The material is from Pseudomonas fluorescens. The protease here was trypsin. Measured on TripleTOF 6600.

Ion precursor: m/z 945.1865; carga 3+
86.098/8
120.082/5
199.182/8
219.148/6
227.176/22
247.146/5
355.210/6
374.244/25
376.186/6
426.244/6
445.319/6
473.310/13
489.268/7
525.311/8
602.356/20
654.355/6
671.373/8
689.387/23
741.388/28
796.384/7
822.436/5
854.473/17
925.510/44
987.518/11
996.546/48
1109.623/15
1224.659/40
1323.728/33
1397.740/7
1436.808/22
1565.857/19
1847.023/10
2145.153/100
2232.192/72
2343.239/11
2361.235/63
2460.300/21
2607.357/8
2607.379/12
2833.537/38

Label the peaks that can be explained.
y3 +HAK at 355.210 | y4 +A at 426.244 | y5 +V at 525.311 | y6 +E at 654.355 | y7 +S at 741.388 | y8 +L at 854.473 | y9 +A at 925.510 | y10 +A at 996.546 | y11 +I at 1109.623 | y12 +D at 1224.659 | y13 +V at 1323.728 | y14 +L at 1436.808 | y15 +E at 1565.857 | y18 +PLA at 1847.023 | y21 +PSN at 2145.153 | y22 +S at 2232.192 | y23 +E at 2361.235 | y24 +V at 2460.300 | y25 +F at 2607.357 | b2 +LL at 227.176 | b3 +F at 374.244 | b4 +V at 473.310 | b5 +E at 602.356 | b6 +S at 689.387 | b9 +PSN at 987.518 | b13 at 1397.740 | y23-H2O at 2343.239 | b6-H2O at 671.373 | a2 at 199.182 | a4 at 445.319 | prec at 2833.537 | FV-CO internal at 219.148 | FV internal at 247.146 | FVE internal at 376.186 | LFVE internal at 489.268 | imm. L/I at 86.098 | imm. F at 120.082

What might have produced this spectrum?
LLFVESPSNPLAELVDIAALSEVAHAK 99%